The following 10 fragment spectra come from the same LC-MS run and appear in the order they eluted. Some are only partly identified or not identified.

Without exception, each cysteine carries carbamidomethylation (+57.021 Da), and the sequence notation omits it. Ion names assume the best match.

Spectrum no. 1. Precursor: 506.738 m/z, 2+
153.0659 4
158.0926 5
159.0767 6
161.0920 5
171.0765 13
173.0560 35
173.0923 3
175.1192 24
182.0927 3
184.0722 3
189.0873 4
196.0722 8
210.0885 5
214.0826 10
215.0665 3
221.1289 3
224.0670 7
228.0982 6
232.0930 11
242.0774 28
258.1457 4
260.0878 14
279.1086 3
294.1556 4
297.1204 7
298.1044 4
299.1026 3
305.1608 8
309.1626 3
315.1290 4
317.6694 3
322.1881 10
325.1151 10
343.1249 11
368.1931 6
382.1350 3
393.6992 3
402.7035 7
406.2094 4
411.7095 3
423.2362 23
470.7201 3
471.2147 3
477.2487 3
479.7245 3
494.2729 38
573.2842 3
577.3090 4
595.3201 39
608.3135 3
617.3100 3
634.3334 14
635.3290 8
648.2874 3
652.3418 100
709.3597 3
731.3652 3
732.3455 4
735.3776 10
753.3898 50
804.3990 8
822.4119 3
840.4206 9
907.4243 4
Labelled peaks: 175.1192 [y1 +R], 322.1881 [y2 +F], 423.2362 [y3 +T], 494.2729 [y4 +A], 595.3201 [y5 +T], 652.3418 [y6 +G], 753.3898 [y7 +T], 840.4206 [y8 +S], 173.0560 [b2 +DG], 260.0878 [b3 +S], 158.0926 [y1-17], 305.1608 [y2-17], 406.2094 [y3-17], 477.2487 [y4-17], 577.3090 [y5-18], 634.3334 [y6-18], 317.6694 [y6-18(2+)], 735.3776 [y7-18], 368.1931 [y7-18(2+)], 822.4119 [y8-18], 411.7095 [y8-18(2+)], 242.0774 [b3-18], 343.1249 [b4-18], 232.0930 [a3], 159.0767 [internal TG], 161.0920 [internal ST-28], 171.0765 [internal ST-18], 173.0923 [internal TA], 189.0873 [internal ST]
Proposed sequence: DGSTGTATFR, 99%
Theoretical neutral mass: 1011.4621 Da | Bonds covered: 8 of 9

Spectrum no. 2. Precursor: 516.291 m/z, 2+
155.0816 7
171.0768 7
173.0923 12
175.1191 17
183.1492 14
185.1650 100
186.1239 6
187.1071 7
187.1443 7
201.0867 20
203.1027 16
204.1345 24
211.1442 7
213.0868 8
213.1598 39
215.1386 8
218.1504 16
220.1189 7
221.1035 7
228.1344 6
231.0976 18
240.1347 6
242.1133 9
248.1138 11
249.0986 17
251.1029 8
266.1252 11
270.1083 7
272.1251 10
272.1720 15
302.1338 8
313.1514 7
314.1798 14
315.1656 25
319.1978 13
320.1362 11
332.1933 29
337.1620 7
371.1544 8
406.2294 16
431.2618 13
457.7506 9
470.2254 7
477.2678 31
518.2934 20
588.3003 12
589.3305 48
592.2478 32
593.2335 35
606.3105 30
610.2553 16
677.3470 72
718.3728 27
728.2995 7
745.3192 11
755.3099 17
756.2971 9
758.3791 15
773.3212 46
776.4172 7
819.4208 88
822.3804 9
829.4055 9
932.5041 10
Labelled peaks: 204.1345 [y2 +GK], 332.1933 [y3 +Q], 431.2618 [y4 +V], 518.2934 [y5 +S], 589.3305 [y6 +A], 718.3728 [y7 +E], 819.4208 [y8 +T], 932.5041 [y9 +L], 213.1598 [b2 +VL], 186.1239 [y2-18], 187.1071 [y2-17], 314.1798 [y3-18], 315.1656 [y3-17], 457.7506 [y9-18(2+)], 185.1650 [a2], 302.1338 [internal TEA]
Proposed sequence: VLTEASVQGK, 99%
Theoretical neutral mass: 1030.5659 Da | Bonds covered: 8 of 9

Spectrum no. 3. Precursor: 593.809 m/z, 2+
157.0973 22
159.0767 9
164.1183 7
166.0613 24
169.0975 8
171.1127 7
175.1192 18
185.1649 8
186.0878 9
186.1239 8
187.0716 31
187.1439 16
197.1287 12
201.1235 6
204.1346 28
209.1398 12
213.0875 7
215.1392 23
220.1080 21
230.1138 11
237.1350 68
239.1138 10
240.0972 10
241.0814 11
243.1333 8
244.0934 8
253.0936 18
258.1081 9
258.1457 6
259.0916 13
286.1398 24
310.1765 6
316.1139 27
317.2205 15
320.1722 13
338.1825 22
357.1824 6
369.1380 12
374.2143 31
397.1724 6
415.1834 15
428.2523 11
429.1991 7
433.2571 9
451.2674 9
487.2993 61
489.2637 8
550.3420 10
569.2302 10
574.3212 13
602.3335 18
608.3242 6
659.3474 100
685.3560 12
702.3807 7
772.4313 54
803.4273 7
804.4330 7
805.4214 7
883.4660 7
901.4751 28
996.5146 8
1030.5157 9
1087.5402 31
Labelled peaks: 175.1192 [y1 +R], 374.2143 [y4 +GAA], 487.2993 [y5 +I], 659.3474 [y7 +GD], 772.4313 [y8 +L], 901.4751 [y9 +E], 1030.5157 [y10 +E], 1087.5402 [y11 +G], 157.0973 [b2 +VG], 286.1398 [b3 +E], 415.1834 [b4 +E], 883.4660 [y9-18], 397.1724 [b4-18], 258.1457 [a3], 159.0767 [internal GE-28], 171.1127 [internal LG], 187.0716 [internal GE], 215.1392 [internal EL-28], 241.0814 [internal EE-18], 243.1333 [internal EL], 259.0916 [internal EE], 316.1139 [internal GEE], 429.1991 [internal GEEL]
Proposed sequence: VGEELGDIGAAR, 99%
Theoretical neutral mass: 1185.5990 Da | Bonds covered: 8 of 11

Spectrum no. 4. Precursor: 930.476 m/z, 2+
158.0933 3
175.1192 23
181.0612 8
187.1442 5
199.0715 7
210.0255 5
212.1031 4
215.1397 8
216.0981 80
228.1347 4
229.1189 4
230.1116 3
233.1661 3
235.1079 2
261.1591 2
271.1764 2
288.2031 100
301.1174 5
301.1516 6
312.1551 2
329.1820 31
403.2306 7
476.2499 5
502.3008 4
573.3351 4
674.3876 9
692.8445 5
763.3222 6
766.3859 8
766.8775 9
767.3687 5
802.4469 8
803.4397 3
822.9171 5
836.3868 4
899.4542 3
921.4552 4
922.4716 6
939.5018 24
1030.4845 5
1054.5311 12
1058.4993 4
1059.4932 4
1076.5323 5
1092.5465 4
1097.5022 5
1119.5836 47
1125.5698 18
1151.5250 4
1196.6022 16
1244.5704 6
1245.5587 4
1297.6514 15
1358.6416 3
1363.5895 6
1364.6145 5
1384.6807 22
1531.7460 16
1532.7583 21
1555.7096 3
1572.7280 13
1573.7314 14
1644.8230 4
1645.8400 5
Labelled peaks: nothing assigned
Proposed sequence: unidentified

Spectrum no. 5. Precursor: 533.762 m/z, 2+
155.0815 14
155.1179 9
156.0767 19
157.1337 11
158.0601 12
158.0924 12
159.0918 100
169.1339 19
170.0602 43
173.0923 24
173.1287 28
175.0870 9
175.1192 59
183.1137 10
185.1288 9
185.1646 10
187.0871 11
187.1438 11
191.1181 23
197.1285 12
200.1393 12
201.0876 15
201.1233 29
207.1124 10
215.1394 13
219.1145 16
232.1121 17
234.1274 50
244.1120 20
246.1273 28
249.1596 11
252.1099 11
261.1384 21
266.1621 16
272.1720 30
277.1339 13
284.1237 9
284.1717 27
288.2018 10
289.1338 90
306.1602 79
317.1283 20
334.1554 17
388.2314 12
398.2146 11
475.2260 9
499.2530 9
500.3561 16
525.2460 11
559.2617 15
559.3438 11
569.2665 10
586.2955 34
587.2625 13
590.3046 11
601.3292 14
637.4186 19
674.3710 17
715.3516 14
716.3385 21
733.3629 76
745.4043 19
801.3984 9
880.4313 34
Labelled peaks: 284.1717 [y2 +HK], 398.2146 [y3 +N], 586.2955 [y5 +ST], 733.3629 [y6 +F], 880.4313 [y7 +F], 334.1554 [b2 +WF], 266.1621 [y2-18], 569.2665 [y5-17], 715.3516 [y6-18], 716.3385 [y6-17], 306.1602 [a2], 525.2460 [prec-17(2+)], 159.0918 [imm. W]
Proposed sequence: WFFSTNHK, 99%
Theoretical neutral mass: 1065.5032 Da | Bonds covered: 5 of 7

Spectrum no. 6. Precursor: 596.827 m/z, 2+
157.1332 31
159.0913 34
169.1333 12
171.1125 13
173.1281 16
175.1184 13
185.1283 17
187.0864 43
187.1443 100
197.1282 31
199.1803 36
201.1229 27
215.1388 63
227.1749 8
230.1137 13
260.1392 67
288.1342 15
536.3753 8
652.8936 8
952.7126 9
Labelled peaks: nothing assigned
Proposed sequence: no peptide assigned

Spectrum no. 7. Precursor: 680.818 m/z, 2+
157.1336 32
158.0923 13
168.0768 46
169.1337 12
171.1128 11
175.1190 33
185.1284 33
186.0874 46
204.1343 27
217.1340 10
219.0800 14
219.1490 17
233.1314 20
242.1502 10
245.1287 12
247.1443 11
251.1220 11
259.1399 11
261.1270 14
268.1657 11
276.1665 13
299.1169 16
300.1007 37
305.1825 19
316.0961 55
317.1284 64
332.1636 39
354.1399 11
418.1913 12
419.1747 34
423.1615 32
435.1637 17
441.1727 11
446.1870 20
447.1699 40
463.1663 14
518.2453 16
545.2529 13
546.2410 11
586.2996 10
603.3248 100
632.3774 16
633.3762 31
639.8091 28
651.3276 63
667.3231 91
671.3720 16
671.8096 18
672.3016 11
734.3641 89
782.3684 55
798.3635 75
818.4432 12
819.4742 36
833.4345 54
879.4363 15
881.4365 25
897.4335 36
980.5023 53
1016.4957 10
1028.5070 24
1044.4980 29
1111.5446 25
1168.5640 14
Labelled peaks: 175.1190 [y1 +R], 276.1665 [y2 +T], 667.3231 [y5 +PFM[+15.9949]], 798.3635 [y6 +M], 897.4335 [y7 +V], 1044.4980 [y8 +F], 186.0874 [b2 +QG], 317.1284 [b3 +M], 259.1399 [y2-17], 603.3248 [y5-64], 734.3641 [y6-64], 833.4345 [y7-64], 980.5023 [y8-64], 1111.5446 [y9-64], 1168.5640 [y10-64], 168.0768 [b2-18], 299.1169 [b3-18], 300.1007 [b3-17], 446.1870 [b4-18], 447.1699 [b4-17], 545.2529 [b5-18], 546.2410 [b5-17], 158.0923 [a2], 671.8096 [prec-18(2+)], 672.3016 [prec-17(2+)]
Proposed sequence: QGMFVMPFM[+15.9949]TR, 50%; alternatively QGMFVM[+15.9949]PFMTR, 50%

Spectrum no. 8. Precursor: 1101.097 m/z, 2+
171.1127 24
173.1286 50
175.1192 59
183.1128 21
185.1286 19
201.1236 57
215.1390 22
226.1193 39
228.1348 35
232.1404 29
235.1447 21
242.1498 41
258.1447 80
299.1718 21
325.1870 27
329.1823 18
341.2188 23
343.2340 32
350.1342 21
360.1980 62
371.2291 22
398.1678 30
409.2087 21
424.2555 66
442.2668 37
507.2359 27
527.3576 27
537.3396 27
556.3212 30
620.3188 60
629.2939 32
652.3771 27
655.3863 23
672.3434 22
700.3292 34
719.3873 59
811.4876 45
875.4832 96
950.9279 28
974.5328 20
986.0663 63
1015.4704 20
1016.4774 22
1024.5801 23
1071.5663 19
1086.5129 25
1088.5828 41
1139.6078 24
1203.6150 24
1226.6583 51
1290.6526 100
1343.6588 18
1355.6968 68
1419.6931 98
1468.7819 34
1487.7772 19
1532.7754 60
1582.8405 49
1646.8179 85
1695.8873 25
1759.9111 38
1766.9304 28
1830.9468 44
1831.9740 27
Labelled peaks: 175.1192 [y1 +R], 232.1404 [y2 +G], 360.1980 [y4 +GA], 507.2359 [y5 +M[+15.9949]], 620.3188 [y6 +L], 719.3873 [y7 +V], 875.4832 [y9 +GV], 1088.5828 [y11 +NV], 1203.6150 [y12 +D], 1290.6526 [y13 +S], 1419.6931 [y14 +E], 1532.7754 [y15 +L], 1646.8179 [y16 +N], 1759.9111 [y17 +L], 1830.9468 [y18 +A], 201.1236 [b2 +TV], 258.1447 [b3 +G], 371.2291 [b4 +I], 442.2668 [b5 +A], 556.3212 [y6-64], 655.3863 [y7-64], 1071.5663 [y11-17], 1355.6968 [y14-64], 1468.7819 [y15-64], 1766.9304 [y18-64], 183.1128 [b2-18], 424.2555 [b5-18], 537.3396 [b6-18], 173.1286 [a2], 343.2340 [a4], 171.1127 [internal GI], 185.1286 [internal IA], 228.1348 [internal LN], 242.1498 [internal GIA], 299.1718 [internal ALN], 341.2188 [internal LNL]
Proposed sequence: TVGIALNLESDNVGVVLM[+15.9949]GAGR, 99%
Theoretical neutral mass: 2200.1522 Da | Bonds covered: 17 of 21

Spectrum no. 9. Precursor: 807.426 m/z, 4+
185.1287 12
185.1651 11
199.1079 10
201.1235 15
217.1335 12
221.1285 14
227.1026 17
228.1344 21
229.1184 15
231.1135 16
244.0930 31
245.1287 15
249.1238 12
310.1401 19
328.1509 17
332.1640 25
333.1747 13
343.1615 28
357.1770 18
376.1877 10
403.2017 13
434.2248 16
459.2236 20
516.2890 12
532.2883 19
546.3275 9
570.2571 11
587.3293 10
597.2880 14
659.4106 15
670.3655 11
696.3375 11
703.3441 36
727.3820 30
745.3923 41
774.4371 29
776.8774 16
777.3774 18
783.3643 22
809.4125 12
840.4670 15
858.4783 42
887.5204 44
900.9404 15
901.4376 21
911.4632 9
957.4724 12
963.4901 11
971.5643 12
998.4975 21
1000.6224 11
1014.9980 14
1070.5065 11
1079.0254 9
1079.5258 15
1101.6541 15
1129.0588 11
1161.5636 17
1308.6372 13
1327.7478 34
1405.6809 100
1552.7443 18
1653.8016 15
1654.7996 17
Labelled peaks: 333.1747 [y3 +GEK], 434.2248 [y4 +T], 597.2880 [y5 +Y], 783.3643 [y6 +W], 911.4632 [y7 +K], 998.4975 [y8 +S], 1161.5636 [y9 +Y], 1308.6372 [y10 +F], 1405.6809 [y11 +P], 703.3441 [y11(2+)], 1552.7443 [y12 +F], 776.8774 [y12(2+)], 1653.8016 [y13 +T], 900.9404 [y14(2+) +F], 957.4724 [y15(2+) +L], 1014.9980 [y16(2+) +D], 1079.0254 [y17(2+) +Q], 185.1287 [b2 +IA], 332.1640 [b3 +M[+15.9949]], 516.2890 [b5 +LA], 587.3293 [b6 +A], 745.3923 [b8 +TG], 858.4783 [b9 +L], 971.5643 [b10 +I], 1070.5065 [y17-17(2+)], 670.3655 [b7-18], 727.3820 [b8-18], 840.4670 [b9-18], 201.1235 [internal DL-28], 217.1335 [internal FP-28], 221.1285 [internal FT-28], 228.1344 [internal VQ], 229.1184 [internal DL], 231.1135 [internal FT-18], 244.0930 [internal QD], 245.1287 [internal FP], 249.1238 [internal FT], 343.1615 [internal VQD], 357.1770 [internal QDL], 376.1877 [internal DLF], 403.2017 [internal AM[+15.9949]LA], 777.3774 [y12(2+) iso1], 901.4376 [y14(2+) iso1], 1079.5258 [y17(2+) iso1], 1654.7996 [y13 iso1]
Proposed sequence: IAM[+15.9949]LAATGLIVQDLFTFPFYSKWYTGEK, 99%
Theoretical neutral mass: 3225.6460 Da | Bonds covered: 22 of 27

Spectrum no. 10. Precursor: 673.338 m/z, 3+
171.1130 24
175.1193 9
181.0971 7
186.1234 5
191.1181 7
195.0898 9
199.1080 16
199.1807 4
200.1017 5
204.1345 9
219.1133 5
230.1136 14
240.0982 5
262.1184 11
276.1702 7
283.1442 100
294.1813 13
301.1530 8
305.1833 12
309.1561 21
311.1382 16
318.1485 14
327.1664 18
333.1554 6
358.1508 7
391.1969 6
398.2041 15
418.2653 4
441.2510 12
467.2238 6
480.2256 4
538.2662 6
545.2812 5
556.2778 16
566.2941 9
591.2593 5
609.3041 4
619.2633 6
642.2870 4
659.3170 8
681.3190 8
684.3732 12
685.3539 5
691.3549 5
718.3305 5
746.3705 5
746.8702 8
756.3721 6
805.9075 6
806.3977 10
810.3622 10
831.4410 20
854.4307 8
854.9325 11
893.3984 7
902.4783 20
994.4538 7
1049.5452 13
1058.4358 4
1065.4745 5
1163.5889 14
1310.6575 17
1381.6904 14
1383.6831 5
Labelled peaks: 294.1813 [y2 +FK], 441.2510 [y3 +F], 556.2778 [y4 +D], 684.3732 [y5 +K], 831.4410 [y6 +F], 902.4783 [y7 +A], 1049.5452 [y8 +F], 1163.5889 [y9 +N], 1310.6575 [y10 +F], 1381.6904 [y11 +A], 691.3549 [y11(2+)], 805.9075 [y13(2+) +TQ], 854.4307 [y14(2+) +P], 311.1382 [b2 +YF], 276.1702 [y2-18], 538.2662 [y4-18], 746.3705 [y12-18(2+)], 746.8702 [y12-17(2+)], 283.1442 [a2], 171.1130 [internal PT-28], 181.0971 [internal PT-18], 191.1181 [internal AF-28], 199.1080 [internal PT], 200.1017 [internal QA], 219.1133 [internal AF], 230.1136 [internal TQ], 262.1184 [internal FN], 301.1530 [internal TQA], 309.1561 [internal PTQ-18], 327.1664 [internal PTQ], 333.1554 [internal AFN], 391.1969 [internal FKD], 398.2041 [internal PTQA], 480.2256 [internal AFNF], 659.3170 [internal PTQAFN], 854.9325 [y14(2+) iso1]
Proposed sequence: YFPTQAFNFAFKDFFK, 99%
Theoretical neutral mass: 2016.9774 Da | Bonds covered: 12 of 15

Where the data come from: Protease: trypsin. Tandem mass spectra were obtained on Q Exactive.